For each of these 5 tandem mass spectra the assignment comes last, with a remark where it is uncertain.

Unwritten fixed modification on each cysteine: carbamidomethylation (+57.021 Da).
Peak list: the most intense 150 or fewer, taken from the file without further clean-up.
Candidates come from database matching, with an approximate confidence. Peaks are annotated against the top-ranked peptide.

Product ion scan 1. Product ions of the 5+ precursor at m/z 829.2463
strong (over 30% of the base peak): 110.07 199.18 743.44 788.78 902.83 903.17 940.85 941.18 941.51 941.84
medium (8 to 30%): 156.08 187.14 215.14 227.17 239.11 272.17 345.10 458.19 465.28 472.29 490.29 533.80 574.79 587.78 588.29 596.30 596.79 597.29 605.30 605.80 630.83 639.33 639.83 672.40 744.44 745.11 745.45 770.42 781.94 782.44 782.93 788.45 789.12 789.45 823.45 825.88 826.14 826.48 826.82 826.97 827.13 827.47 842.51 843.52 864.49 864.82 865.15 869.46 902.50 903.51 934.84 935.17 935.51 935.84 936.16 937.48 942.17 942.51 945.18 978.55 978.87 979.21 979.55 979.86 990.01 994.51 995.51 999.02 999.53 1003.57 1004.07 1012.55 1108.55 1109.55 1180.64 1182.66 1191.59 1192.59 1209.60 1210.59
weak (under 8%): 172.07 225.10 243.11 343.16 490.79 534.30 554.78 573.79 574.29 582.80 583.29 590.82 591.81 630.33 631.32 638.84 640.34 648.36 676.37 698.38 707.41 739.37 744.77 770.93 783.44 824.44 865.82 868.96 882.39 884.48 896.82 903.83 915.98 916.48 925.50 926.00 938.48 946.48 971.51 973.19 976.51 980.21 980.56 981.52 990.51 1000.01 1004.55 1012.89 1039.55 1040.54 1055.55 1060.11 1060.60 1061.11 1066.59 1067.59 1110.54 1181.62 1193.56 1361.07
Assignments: nothing assigned
Candidate sequences: not identified
Neutral mass: 4141.195 Da

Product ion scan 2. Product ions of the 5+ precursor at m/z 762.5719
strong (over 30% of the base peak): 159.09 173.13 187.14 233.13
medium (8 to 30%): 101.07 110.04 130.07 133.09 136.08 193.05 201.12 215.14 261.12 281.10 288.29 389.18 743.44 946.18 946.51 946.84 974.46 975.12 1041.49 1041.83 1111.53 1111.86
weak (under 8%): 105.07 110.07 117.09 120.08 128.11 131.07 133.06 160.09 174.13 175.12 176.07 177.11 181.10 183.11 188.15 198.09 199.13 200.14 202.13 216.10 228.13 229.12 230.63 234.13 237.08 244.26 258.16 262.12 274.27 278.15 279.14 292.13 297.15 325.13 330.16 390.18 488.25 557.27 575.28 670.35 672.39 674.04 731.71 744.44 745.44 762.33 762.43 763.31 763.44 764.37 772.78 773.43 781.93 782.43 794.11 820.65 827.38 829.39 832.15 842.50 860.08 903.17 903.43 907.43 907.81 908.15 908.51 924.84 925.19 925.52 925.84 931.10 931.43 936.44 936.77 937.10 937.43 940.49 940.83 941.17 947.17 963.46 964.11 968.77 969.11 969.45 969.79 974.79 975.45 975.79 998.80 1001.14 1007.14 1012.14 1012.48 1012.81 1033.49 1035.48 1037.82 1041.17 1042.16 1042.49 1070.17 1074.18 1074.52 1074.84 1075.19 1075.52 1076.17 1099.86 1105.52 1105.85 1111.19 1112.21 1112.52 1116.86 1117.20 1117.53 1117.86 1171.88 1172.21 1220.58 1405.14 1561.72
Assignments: nothing assigned
Candidate sequences: unassigned
Neutral mass: 3807.823 Da

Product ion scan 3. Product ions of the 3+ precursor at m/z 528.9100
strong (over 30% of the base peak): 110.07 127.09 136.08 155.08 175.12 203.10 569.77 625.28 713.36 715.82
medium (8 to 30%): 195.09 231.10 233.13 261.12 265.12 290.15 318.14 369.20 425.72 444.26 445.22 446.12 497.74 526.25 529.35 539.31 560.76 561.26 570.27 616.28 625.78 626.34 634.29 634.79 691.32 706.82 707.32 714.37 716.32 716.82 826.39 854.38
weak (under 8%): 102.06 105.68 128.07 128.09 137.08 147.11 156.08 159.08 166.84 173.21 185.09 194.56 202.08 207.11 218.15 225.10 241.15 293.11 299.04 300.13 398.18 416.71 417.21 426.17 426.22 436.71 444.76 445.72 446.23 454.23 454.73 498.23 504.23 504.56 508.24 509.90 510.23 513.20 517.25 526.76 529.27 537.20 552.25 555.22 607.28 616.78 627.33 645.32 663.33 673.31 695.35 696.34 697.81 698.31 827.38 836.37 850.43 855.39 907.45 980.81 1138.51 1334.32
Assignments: 713.36 -> y6; 110.07 -> immonium H; 715.82 -> y12-H3PO4++; 625.28 -> y10-H2O++; 634.29 -> y10++; 714.37 -> y6 13C; 318.14 -> b3; 854.38 -> b7-H2O; 290.15 -> a3; 261.12 -> y2; 398.18 -> y3; 300.13 -> b3-H2O; 513.20 -> y4; 417.21 -> b4; 147.11 -> y1
Candidate sequences:
  GLFVKCS[Phospho]SLDHNK: 0.98
Precursor error: -5.4 ppm
Matched intensity: 22%
Neutral mass: 1583.708 Da

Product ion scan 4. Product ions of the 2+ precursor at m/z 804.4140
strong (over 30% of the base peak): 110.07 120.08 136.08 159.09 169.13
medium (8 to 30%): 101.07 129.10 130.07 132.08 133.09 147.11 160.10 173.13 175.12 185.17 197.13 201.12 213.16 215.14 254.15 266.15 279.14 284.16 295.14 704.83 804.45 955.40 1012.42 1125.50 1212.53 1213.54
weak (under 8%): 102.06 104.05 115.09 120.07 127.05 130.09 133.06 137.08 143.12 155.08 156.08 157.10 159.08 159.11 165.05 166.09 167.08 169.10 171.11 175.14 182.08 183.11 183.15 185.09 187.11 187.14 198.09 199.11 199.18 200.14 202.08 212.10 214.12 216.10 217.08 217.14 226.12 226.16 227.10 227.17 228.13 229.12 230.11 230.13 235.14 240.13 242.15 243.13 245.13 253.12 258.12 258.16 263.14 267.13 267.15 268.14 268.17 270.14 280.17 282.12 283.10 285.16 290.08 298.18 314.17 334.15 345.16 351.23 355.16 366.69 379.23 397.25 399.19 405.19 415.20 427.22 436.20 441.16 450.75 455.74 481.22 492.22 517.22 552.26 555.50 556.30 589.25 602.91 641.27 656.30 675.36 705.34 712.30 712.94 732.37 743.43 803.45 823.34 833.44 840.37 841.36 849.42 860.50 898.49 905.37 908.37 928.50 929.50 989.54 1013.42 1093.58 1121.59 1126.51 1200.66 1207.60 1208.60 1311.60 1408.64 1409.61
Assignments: nothing assigned
Candidate sequences: no peptide assigned
Neutral mass: 1606.813 Da

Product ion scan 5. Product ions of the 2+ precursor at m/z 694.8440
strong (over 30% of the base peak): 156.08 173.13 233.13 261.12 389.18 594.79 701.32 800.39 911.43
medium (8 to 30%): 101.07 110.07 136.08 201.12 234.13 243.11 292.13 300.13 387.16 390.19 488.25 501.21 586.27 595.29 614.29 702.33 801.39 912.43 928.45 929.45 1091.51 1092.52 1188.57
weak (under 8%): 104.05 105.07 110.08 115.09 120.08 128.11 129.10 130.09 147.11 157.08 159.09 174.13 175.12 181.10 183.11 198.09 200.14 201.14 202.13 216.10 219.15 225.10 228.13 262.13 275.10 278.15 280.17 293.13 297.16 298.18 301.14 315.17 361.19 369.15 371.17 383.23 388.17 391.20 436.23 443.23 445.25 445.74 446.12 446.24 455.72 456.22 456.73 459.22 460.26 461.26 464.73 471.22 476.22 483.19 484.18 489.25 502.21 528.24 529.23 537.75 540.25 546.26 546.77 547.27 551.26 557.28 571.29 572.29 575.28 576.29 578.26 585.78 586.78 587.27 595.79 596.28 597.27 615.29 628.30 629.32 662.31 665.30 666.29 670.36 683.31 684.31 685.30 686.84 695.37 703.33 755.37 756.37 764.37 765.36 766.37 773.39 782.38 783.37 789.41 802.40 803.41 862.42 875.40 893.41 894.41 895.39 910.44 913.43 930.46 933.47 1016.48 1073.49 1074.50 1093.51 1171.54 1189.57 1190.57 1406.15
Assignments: 701.32 -> y6; 800.39 -> y7; 501.21 -> y4; 614.29 -> y5; 801.39 -> y7 13C; 243.11 -> b2; 586.27 -> b11-H3PO4++; 683.31 -> y6-H2O; 782.38 -> y7-H2O; 120.08 -> y1; 225.10 -> b2-H2O; 615.29 -> y5 13C; 502.21 -> y4 13C; 670.36 -> b6-H2O; 684.31 -> y6-H2O 13C; 783.37 -> y7-H2O 13C; 484.18 -> y4-NH3; 371.17 -> b3
Candidate sequences:
  [Acetyl]-SLKSMVSIITS[Phospho]T: 0.45
  [Acetyl]-SLKSMVSIIT[Phospho]ST: 0.30
  [Acetyl]-SLKSMVSIITST[Phospho]: 0.25
These differ only in where the modification sits.
Neutral mass: 1387.673 Da

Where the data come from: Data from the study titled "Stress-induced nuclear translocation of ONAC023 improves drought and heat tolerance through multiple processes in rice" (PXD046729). The sample was prepared from Oryza sativa. Conditions of this sample: strain: Zhonghua 11 (japonica); material: seedlings; extract: anti-FLAG immunoprecipitation, in-gel trypsin digest. The instrument in this experiment was LTQ Orbitrap Velos. Fragment m/z values are accurate only to about 0.5.